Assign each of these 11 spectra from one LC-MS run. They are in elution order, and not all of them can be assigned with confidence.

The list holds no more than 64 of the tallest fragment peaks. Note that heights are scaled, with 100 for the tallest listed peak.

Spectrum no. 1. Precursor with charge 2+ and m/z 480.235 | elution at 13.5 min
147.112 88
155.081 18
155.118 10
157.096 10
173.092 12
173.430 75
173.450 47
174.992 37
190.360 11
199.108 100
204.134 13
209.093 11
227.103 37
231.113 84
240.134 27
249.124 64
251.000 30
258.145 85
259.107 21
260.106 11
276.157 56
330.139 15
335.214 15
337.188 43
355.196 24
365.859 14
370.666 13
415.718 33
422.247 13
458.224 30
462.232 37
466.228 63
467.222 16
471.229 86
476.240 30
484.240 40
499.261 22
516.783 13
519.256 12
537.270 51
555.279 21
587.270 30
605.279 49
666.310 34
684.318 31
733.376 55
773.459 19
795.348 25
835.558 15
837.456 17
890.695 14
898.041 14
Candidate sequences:
- (+26)-EAKEAEEK, probability 85%
Annotated peaks:
147.112 88 y1
155.081 18 ?
155.118 10 ?
157.096 10 ?
173.092 12 ?
173.430 75 ?
173.450 47 ?
174.992 37 ?
190.360 11 ?
199.108 100 a2
204.134 13 ?
209.093 11 b2-H2O
227.103 37 b2
231.113 84 ?
240.134 27 ?
249.124 64 ?
251.000 30 ?
258.145 85 y2-H2O
259.107 21 ?
260.106 11 ?
276.157 56 y2
330.139 15 ?
335.214 15 ?
337.188 43 b3-H2O
355.196 24 b3
365.859 14 ?
370.666 13 ?
415.718 33 ?
422.247 13 ?
458.224 30 y4-H2O
462.232 37 ?
466.228 63 b4-H2O
467.222 16 b4-NH3
471.229 86 precursor-H2O++
476.240 30 y4
484.240 40 b4
499.261 22 ?
516.783 13 ?
519.256 12 ?
537.270 51 b5-H2O
555.279 21 b5
587.270 30 y5-H2O
605.279 49 y5
666.310 34 b6-H2O
684.318 31 b6
733.376 55 y6
773.459 19 ?
795.348 25 b7-H2O
835.558 15 ?
837.456 17 ?
890.695 14 ?
898.041 14 ?

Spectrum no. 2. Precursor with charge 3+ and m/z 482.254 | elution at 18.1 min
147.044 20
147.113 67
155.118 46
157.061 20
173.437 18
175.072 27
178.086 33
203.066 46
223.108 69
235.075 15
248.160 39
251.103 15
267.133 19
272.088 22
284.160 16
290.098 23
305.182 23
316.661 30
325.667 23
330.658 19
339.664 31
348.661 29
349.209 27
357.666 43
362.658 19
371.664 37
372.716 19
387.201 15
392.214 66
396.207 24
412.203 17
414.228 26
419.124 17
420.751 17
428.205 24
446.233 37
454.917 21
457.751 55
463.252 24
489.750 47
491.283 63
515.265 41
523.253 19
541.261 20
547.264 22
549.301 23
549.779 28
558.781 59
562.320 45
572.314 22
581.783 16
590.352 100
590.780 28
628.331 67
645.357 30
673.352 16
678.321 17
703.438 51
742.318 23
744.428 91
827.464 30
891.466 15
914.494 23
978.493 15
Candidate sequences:
- (+26)-EKSSM(ox)HLVVSGTK, probability 80%
Annotated peaks:
147.044 20 ?
147.113 67 y1
155.118 46 ?
157.061 20 ?
173.437 18 ?
175.072 27 ?
178.086 33 ?
203.066 46 ?
223.108 69 ?
235.075 15 ?
248.160 39 y2
251.103 15 ?
267.133 19 b2-NH3
272.088 22 ?
284.160 16 b2
290.098 23 ?
305.182 23 y3
316.661 30 ?
325.667 23 ?
330.658 19 ?
339.664 31 ?
348.661 29 ?
349.209 27 ?
357.666 43 ?
362.658 19 b6-H2O++
371.664 37 b6++
372.716 19 ?
387.201 15 ?
392.214 66 y4
396.207 24 ?
412.203 17 ?
414.228 26 ?
419.124 17 ?
420.751 17 y8++
428.205 24 b7++
446.233 37 ?
454.917 21 ?
457.751 55 ?
463.252 24 ?
489.750 47 ?
491.283 63 y5
515.265 41 ?
523.253 19 ?
541.261 20 b5-CH4SO
547.264 22 ?
549.301 23 ?
549.779 28 ?
558.781 59 ?
562.320 45 ?
572.314 22 ?
581.783 16 ?
590.352 100 y6
590.780 28 ?
628.331 67 ?
645.357 30 ?
673.352 16 ?
678.321 17 b6-CH4SO
703.438 51 y7
742.318 23 b6
744.428 91 ?
827.464 30 ?
891.466 15 ?
914.494 23 ?
978.493 15 ?

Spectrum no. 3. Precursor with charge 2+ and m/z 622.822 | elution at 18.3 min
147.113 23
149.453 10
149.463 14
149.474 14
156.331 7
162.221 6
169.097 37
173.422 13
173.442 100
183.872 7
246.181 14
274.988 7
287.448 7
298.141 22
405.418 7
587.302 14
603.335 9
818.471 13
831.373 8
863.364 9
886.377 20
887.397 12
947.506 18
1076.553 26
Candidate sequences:
- (+26)-AAEESKDEIVK, probability 60%
Annotated peaks:
147.113 23 y1
149.453 10 ?
149.463 14 ?
149.474 14 ?
156.331 7 ?
162.221 6 ?
169.097 37 b2
173.422 13 ?
173.442 100 ?
183.872 7 ?
246.181 14 y2
274.988 7 ?
287.448 7 ?
298.141 22 b3
405.418 7 ?
587.302 14 ?
603.335 9 y5
818.471 13 y7
831.373 8 ?
863.364 9 ?
886.377 20 b8
887.397 12 ?
947.506 18 y8
1076.553 26 y9

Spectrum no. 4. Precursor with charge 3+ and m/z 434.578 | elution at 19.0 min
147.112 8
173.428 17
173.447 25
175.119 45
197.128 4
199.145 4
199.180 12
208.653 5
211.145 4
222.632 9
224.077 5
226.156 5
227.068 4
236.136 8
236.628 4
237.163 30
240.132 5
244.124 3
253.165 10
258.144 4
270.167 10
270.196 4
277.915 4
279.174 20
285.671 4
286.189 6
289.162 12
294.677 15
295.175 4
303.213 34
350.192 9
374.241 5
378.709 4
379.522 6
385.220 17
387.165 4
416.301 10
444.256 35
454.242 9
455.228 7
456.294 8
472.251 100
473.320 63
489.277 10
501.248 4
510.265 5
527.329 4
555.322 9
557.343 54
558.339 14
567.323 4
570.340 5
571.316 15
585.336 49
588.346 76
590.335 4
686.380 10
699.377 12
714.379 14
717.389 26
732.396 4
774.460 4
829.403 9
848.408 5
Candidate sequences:
- LRDSIEN(deam)GIKR, probability 99%
Annotated peaks:
147.112 8 ?
173.428 17 ?
173.447 25 ?
175.119 45 y1
197.128 4 ?
199.145 4 ?
199.180 12 ?
208.653 5 y3++
211.145 4 ?
222.632 9 ?
224.077 5 ?
226.156 5 ?
227.068 4 ?
236.136 8 ?
236.628 4 b4++
237.163 30 y4++
240.132 5 ?
244.124 3 ?
253.165 10 b2-NH3
258.144 4 ?
270.167 10 ?
270.196 4 b2
277.915 4 ?
279.174 20 ?
285.671 4 ?
286.189 6 y2-NH3
289.162 12 ?
294.677 15 y5++
295.175 4 ?
303.213 34 y2
350.192 9 y6-H2O++
374.241 5 ?
378.709 4 ?
379.522 6 ?
385.220 17 b3
387.165 4 ?
416.301 10 y3
444.256 35 a4
454.242 9 b4-H2O
455.228 7 b4-NH3
456.294 8 y4-NH3
472.251 100 b4
473.320 63 y4
489.277 10 ?
501.248 4 ?
510.265 5 ?
527.329 4 ?
555.322 9 ?
557.343 54 a5
558.339 14 ?
567.323 4 b5-H2O
570.340 5 ?
571.316 15 y5-NH3
585.336 49 b5
588.346 76 y5
590.335 4 ?
686.380 10 a6
699.377 12 y6-H2O
714.379 14 b6
717.389 26 y6
732.396 4 ?
774.460 4 ?
829.403 9 b7
848.408 5 ?

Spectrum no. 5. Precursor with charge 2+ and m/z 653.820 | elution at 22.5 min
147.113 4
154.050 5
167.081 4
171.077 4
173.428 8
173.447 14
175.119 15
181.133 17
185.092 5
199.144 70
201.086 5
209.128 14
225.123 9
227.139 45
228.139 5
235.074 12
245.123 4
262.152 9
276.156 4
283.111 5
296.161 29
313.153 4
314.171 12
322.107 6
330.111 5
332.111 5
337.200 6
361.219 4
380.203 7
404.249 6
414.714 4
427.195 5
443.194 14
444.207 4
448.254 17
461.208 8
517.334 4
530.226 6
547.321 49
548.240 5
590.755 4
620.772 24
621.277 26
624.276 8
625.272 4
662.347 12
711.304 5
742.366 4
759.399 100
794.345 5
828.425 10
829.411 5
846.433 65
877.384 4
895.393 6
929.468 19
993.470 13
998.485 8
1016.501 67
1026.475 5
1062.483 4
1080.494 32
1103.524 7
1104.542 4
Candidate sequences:
- (+26)-ISSM(ox)SPDVSVSR, probability 85%
Annotated peaks:
147.113 4 ?
154.050 5 ?
167.081 4 internal SP-H2O
171.077 4 ?
173.428 8 ?
173.447 14 ?
175.119 15 y1
181.133 17 ?
185.092 5 internal SP
199.144 70 a2
201.086 5 ?
209.128 14 b2-H2O
225.123 9 ?
227.139 45 b2
228.139 5 ?
235.074 12 internal SM(ox)
245.123 4 y2-NH3
262.152 9 y2
276.156 4 ?
283.111 5 ?
296.161 29 b3-H2O
313.153 4 ?
314.171 12 b3
322.107 6 internal SSM(ox)
330.111 5 ?
332.111 5 ?
337.200 6 ?
361.219 4 y3
380.203 7 y7++
404.249 6 ?
414.714 4 y8-H2O++
427.195 5 ?
443.194 14 b4-H2O
444.207 4 ?
448.254 17 y4
461.208 8 b4
517.334 4 ?
530.226 6 b5-H2O
547.321 49 y5
548.240 5 b5
590.755 4 ?
620.772 24 ?
621.277 26 ?
624.276 8 ?
625.272 4 ?
662.347 12 y6
711.304 5 ?
742.366 4 ?
759.399 100 y7
794.345 5 ?
828.425 10 y8-H2O
829.411 5 y8-NH3
846.433 65 y8
877.384 4 ?
895.393 6 ?
929.468 19 y9-CH4SO
993.470 13 y9
998.485 8 ?
1016.501 67 y10-CH4SO
1026.475 5 ?
1062.483 4 y10-H2O
1080.494 32 y10
1103.524 7 ?
1104.542 4 ?

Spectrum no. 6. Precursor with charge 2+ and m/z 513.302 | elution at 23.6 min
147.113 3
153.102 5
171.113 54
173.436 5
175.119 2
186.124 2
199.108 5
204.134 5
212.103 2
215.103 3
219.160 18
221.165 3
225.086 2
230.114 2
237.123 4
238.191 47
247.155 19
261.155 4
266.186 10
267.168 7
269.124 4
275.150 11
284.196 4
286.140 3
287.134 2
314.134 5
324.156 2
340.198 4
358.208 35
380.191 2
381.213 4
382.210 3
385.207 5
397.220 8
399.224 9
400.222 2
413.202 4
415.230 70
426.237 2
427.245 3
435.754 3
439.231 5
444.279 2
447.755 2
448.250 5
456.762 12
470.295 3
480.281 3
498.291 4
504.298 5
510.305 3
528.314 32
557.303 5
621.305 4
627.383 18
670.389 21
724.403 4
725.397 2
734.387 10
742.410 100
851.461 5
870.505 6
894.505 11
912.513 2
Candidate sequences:
- IK(ac)DVIGPGGK, probability 65%
- (ac)-IKDVIGPGGK, probability 25%
Positional isomers that this scan does not fully resolve.
Annotated peaks (first sequence):
147.113 3 y1
153.102 5 ?
171.113 54 internal IG
173.436 5 ?
175.119 2 ?
186.124 2 y2-H2O
199.108 5 ?
204.134 5 y2
212.103 2 internal GPG
215.103 3 internal DV
219.160 18 ?
221.165 3 ?
225.086 2 ?
230.114 2 ?
237.123 4 ?
238.191 47 ?
247.155 19 ?
261.155 4 y3
266.186 10 b2-H2O
267.168 7 b2-NH3
269.124 4 internal GPGG
275.150 11 ?
284.196 4 b2
286.140 3 internal K(ac)D
287.134 2 ?
314.134 5 ?
324.156 2 ?
340.198 4 y4-H2O
358.208 35 y4
380.191 2 ?
381.213 4 b3-H2O
382.210 3 ?
385.207 5 internal K(ac)DV
397.220 8 ?
399.224 9 b3
400.222 2 ?
413.202 4 ?
415.230 70 y5
426.237 2 ?
427.245 3 ?
435.754 3 ?
439.231 5 ?
444.279 2 ?
447.755 2 y9-H2O++
448.250 5 y9-NH3++
456.762 12 y9++
470.295 3 a4
480.281 3 b4-H2O
498.291 4 b4
504.298 5 precursor-H2O++
510.305 3 ?
528.314 32 y6
557.303 5 ?
621.305 4 ?
627.383 18 y7
670.389 21 ?
724.403 4 y8-H2O
725.397 2 ?
734.387 10 ?
742.410 100 y8
851.461 5 ?
870.505 6 ?
894.505 11 y9-H2O
912.513 2 y9

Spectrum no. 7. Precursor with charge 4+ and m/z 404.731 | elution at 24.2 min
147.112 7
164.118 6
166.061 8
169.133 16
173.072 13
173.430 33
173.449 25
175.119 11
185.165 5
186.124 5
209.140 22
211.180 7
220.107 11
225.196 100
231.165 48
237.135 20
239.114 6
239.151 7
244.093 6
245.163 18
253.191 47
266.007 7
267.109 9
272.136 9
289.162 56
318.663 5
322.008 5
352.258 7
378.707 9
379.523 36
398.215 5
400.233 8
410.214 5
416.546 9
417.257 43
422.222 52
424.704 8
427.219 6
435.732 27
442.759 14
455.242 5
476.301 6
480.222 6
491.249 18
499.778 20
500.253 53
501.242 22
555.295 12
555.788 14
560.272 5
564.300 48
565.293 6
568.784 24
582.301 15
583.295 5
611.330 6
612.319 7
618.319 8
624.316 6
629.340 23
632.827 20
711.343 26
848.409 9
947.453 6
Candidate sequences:
- (+26)-LIVHENVRPDNRK, probability 75%
Annotated peaks:
147.112 7 y1
164.118 6 ?
166.061 8 ?
169.133 16 ?
173.072 13 ?
173.430 33 ?
173.449 25 ?
175.119 11 ?
185.165 5 ?
186.124 5 ?
209.140 22 internal VH-CO
211.180 7 ?
220.107 11 ?
225.196 100 a2
231.165 48 ?
237.135 20 internal VH
239.114 6 internal HE-CO
239.151 7 ?
244.093 6 internal EN
245.163 18 b4++
253.191 47 b2
266.007 7 ?
267.109 9 internal HE
272.136 9 ?
289.162 56 ?
318.663 5 ?
322.008 5 ?
352.258 7 b3
378.707 9 ?
379.523 36 ?
398.215 5 ?
400.233 8 precursor-H2O++++
410.214 5 ?
416.546 9 ?
417.257 43 y3
422.222 52 y10+++
424.704 8 ?
427.219 6 ?
435.732 27 ?
442.759 14 y7++
455.242 5 y11+++
476.301 6 ?
480.222 6 internal VHEN
491.249 18 ?
499.778 20 y8++
500.253 53 ?
501.242 22 ?
555.295 12 y9-H2O++
555.788 14 y9-NH3++
560.272 5 ?
564.300 48 y9++
565.293 6 ?
568.784 24 ?
582.301 15 ?
583.295 5 ?
611.330 6 y5-H2O
612.319 7 y5-NH3
618.319 8 ?
624.316 6 y10-NH3++
629.340 23 y5
632.827 20 y10++
711.343 26 ?
848.409 9 ?
947.453 6 ?

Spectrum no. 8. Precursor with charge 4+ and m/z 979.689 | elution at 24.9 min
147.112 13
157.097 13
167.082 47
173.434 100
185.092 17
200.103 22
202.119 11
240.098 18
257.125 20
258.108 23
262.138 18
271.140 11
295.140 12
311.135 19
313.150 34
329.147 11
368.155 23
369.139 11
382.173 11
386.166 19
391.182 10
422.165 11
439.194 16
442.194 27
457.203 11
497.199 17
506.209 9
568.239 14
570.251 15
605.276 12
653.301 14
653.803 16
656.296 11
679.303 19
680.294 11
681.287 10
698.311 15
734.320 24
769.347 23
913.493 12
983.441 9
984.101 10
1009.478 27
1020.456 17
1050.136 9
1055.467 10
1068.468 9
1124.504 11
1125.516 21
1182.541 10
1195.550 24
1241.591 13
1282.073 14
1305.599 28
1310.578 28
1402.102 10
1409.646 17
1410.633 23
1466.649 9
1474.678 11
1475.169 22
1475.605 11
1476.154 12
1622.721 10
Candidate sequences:
- (ac)-AAQEQQAAQGAEQAQDNGPKDDNVVDADFKEVDEDK, probability 90%
Annotated peaks:
147.112 13 y1
157.097 13 a2
167.082 47 b2-H2O
173.434 100 ?
185.092 17 b2
200.103 22 internal AQ
202.119 11 ?
240.098 18 internal QE-H2O
257.125 20 internal QQ
258.108 23 internal QE
262.138 18 y2
271.140 11 internal QAA
295.140 12 b3-H2O
311.135 19 internal AQE-H2O
313.150 34 b3
329.147 11 internal AQE
368.155 23 internal QEQ-H2O
369.139 11 ?
382.173 11 ?
386.166 19 internal QEQ
391.182 10 y3
422.165 11 ?
439.194 16 ?
442.194 27 b4
457.203 11 internal AQEQ
497.199 17 ?
506.209 9 y4
568.239 14 ?
570.251 15 b5
605.276 12 y5
653.301 14 ?
653.803 16 ?
656.296 11 ?
679.303 19 ?
680.294 11 b6-H2O
681.287 10 b6-NH3
698.311 15 b6
734.320 24 y6
769.347 23 b7
913.493 12 ?
983.441 9 y27+++
984.101 10 ?
1009.478 27 y8
1020.456 17 ?
1050.136 9 ?
1055.467 10 ?
1068.468 9 ?
1124.504 11 y9
1125.516 21 ?
1182.541 10 y21++
1195.550 24 y10
1241.591 13 ?
1282.073 14 y23++
1305.599 28 ?
1310.578 28 y11
1402.102 10 y25-NH3++
1409.646 17 y12
1410.633 23 y25++
1466.649 9 ?
1474.678 11 ?
1475.169 22 ?
1475.605 11 ?
1476.154 12 ?
1622.721 10 ?

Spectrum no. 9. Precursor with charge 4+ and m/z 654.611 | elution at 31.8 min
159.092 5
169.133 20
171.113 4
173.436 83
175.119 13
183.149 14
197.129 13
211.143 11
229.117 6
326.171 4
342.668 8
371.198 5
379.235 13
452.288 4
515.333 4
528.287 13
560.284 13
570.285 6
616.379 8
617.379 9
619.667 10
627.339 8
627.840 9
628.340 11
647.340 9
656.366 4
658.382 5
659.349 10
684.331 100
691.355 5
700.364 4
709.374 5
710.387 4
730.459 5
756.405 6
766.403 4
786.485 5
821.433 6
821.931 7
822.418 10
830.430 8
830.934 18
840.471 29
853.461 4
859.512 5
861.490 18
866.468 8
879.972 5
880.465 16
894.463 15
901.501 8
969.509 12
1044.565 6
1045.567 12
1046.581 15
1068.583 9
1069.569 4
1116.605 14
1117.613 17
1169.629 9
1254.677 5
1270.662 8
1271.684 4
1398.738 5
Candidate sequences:
- (ac)-ERIENPLPLLQTTVEPSKPQQR, probability 70%
Annotated peaks:
159.092 5 ?
169.133 20 ?
171.113 4 ?
173.436 83 ?
175.119 13 y1
183.149 14 ?
197.129 13 ?
211.143 11 ?
229.117 6 ?
326.171 4 internal VEP
342.668 8 b5++
371.198 5 ?
379.235 13 ?
452.288 4 internal PLLQ
515.333 4 ?
528.287 13 y4
560.284 13 ?
570.285 6 b4
616.379 8 ?
617.379 9 ?
619.667 10 ?
627.339 8 y11-NH3++
627.840 9 y11-NH3++ M+1
628.340 11 y11-NH3++ M+2
647.340 9 ?
656.366 4 ?
658.382 5 ?
659.349 10 ?
684.331 100 b5
691.355 5 y12-NH3++
700.364 4 ?
709.374 5 ?
710.387 4 ?
730.459 5 ?
756.405 6 y13++
766.403 4 ?
786.485 5 ?
821.433 6 ?
821.931 7 ?
822.418 10 ?
830.430 8 ?
830.934 18 ?
840.471 29 y7
853.461 4 ?
859.512 5 ?
861.490 18 y15++
866.468 8 a7
879.972 5 b15-NH3++
880.465 16 ?
894.463 15 b7
901.501 8 ?
969.509 12 y8
1044.565 6 b18++
1045.567 12 ?
1046.581 15 ?
1068.583 9 y9
1069.569 4 ?
1116.605 14 ?
1117.613 17 ?
1169.629 9 y10
1254.677 5 ?
1270.662 8 y11
1271.684 4 ?
1398.738 5 y12

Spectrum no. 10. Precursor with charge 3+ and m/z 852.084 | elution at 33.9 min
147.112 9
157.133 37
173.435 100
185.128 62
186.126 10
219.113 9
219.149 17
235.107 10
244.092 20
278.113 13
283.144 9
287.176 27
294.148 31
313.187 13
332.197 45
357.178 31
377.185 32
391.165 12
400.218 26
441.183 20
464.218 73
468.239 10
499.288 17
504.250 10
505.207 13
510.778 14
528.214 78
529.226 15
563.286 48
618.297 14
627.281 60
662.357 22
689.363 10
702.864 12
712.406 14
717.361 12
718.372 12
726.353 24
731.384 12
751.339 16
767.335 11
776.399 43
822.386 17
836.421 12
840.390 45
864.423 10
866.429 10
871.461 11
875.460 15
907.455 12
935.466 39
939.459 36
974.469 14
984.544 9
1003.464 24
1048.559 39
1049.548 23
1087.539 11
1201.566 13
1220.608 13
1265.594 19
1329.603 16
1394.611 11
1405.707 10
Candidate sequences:
- IAFVNKM(ox)DILGADFYNVVSMM(diox)K, probability 50%
- IAFVNKM(ox)DILGADFYNVVSM(diox)MK, probability 35%
Positional isomers that this scan does not fully resolve.
Annotated peaks (first sequence):
147.112 9 y1
157.133 37 a2
173.435 100 ?
185.128 62 b2
186.126 10 ?
219.113 9 ?
219.149 17 ?
235.107 10 ?
244.092 20 internal GAD
278.113 13 ?
283.144 9 ?
287.176 27 ?
294.148 31 ?
313.187 13 internal NVV
332.197 45 b3
357.178 31 internal LGAD
377.185 32 internal YNV
391.165 12 internal KM(ox)D
400.218 26 internal NVVS
441.183 20 y3
464.218 73 ?
468.239 10 b8++
499.288 17 ?
504.250 10 internal KM(ox)DI
505.207 13 internal NKM(ox)D
510.778 14 ?
528.214 78 y4
529.226 15 ?
563.286 48 ?
618.297 14 ?
627.281 60 y5
662.357 22 ?
689.363 10 ?
702.864 12 b13++
712.406 14 ?
717.361 12 ?
718.372 12 ?
726.353 24 y6
731.384 12 ?
751.339 16 ?
767.335 11 ?
776.399 43 b14++
822.386 17 y7-H2O
836.421 12 ?
840.390 45 y7
864.423 10 ?
866.429 10 ?
871.461 11 ?
875.460 15 ?
907.455 12 ?
935.466 39 b8
939.459 36 ?
974.469 14 ?
984.544 9 ?
1003.464 24 y8
1048.559 39 b9
1049.548 23 ?
1087.539 11 ?
1201.566 13 ?
1220.608 13 ?
1265.594 19 ?
1329.603 16 ?
1394.611 11 ?
1405.707 10 ?

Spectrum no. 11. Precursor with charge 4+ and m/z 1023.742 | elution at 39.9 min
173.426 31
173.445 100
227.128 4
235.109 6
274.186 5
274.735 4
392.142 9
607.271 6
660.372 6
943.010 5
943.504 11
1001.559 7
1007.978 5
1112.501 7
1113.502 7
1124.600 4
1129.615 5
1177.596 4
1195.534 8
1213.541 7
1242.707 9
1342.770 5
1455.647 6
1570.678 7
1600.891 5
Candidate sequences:
- (+26)-EETLAHFEETLEDFEDFVGDIEEVLQDIIKEEVR, probability 35%
Annotated peaks:
173.426 31 ?
173.445 100 ?
227.128 4 ?
235.109 6 ?
274.186 5 y2
274.735 4 ?
392.142 9 internal EDF
607.271 6 b10++
660.372 6 y5
943.010 5 y16++
943.504 11 y16++ M+1
1001.559 7 y8
1007.978 5 ?
1112.501 7 b9
1113.502 7 b9 M+1
1124.600 4 ?
1129.615 5 y9
1177.596 4 ?
1195.534 8 b10-H2O
1213.541 7 b10
1242.707 9 y10
1342.770 5 ?
1455.647 6 b12
1570.678 7 b13
1600.891 5 ?

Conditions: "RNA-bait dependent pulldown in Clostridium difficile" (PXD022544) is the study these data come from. The biological material was derived from Clostridioides difficile 630. Sample conditions: strain: 630; material: cell lysate; extract: RNA-bait pull-down eluate (streptavidin beads). Cleavage enzyme: trypsin. Precursors were fragmented using HCD; instrument: Orbitrap Fusion.